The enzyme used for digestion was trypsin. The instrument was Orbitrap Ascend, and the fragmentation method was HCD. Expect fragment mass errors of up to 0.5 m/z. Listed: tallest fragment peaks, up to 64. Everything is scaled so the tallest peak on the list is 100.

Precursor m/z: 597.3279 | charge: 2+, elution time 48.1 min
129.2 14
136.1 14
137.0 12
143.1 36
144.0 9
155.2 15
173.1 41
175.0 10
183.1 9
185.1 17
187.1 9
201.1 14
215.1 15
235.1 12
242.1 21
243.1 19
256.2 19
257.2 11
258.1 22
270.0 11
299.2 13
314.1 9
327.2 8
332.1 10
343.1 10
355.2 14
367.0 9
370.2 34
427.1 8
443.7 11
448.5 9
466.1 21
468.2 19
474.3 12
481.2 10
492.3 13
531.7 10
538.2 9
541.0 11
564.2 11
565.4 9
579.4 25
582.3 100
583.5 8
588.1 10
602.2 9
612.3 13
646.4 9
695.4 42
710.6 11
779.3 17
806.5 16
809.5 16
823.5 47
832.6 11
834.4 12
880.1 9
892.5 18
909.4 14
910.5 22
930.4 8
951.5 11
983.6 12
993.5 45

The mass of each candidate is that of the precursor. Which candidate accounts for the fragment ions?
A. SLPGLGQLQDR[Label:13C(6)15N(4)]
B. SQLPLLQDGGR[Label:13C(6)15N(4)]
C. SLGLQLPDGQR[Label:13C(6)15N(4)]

SLGLQLPDGQR[Label:13C(6)15N(4)], listed as C.

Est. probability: 0.99
Ions assigned: 173.1 a2, 183.1 b2-18, 185.1 y1, 201.1 b2, 258.1 b3, 370.2 y3, 468.2 y4-17, 481.2 b5-18, 582.3 y5, 583.5 y5 iso1, 612.3 b6, 695.4 y6, 823.5 y7, 993.5 y9